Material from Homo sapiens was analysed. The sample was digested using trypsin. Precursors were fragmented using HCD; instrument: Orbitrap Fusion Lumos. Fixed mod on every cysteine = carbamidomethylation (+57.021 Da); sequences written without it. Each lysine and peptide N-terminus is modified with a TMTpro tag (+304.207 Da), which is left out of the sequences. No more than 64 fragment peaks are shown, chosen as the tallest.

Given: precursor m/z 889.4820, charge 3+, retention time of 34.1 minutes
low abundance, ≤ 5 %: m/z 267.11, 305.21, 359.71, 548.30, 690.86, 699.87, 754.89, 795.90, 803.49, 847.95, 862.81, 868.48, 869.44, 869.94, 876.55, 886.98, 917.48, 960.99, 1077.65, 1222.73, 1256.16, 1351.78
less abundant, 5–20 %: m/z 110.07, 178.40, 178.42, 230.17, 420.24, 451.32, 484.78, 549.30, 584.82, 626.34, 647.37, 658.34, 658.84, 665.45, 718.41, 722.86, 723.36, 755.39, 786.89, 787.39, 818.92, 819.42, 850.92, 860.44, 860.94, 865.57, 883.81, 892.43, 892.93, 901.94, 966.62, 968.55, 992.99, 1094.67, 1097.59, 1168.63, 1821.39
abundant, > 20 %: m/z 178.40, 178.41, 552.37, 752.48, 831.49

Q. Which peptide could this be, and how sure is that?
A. DQVAIHEAM(+15.99)EQQTISITK [almost certain]

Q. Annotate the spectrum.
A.
- y4, 752.48
- y2, 552.37
- b5, 831.49
- b4, 718.41
- b8++, 584.82
- y5, 865.57
- y6, 966.62
- b7++, 549.30
- y1, 451.32
- y3, 665.45
- b13-H2O++ 13C, 892.93
- b12++, 850.92
- b11++ 13C, 787.39
- b9++ 13C, 658.84
- b6++, 484.78
- b11++, 786.89
- b9++, 658.34
- b3, 647.37
- b6, 968.55
- b1, 420.24
- precursor-NH3+++, 883.81
- b7, 1097.59
- y7, 1094.67
- b15-NH3++, 992.99
- b10++ 13C, 723.36
- b13-H2O++, 892.43
- b10++, 722.86
- immonium H, 110.07
- b8, 1168.63
- intact tag, 305.21
- y8, 1222.73
- b2, 548.30
- internal HE, 267.11
- a5, 803.49
- y9, 1351.78
- y7-NH3, 1077.65

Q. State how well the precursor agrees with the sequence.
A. 0.0 ppm, based on a calculated m/z of 889.4820.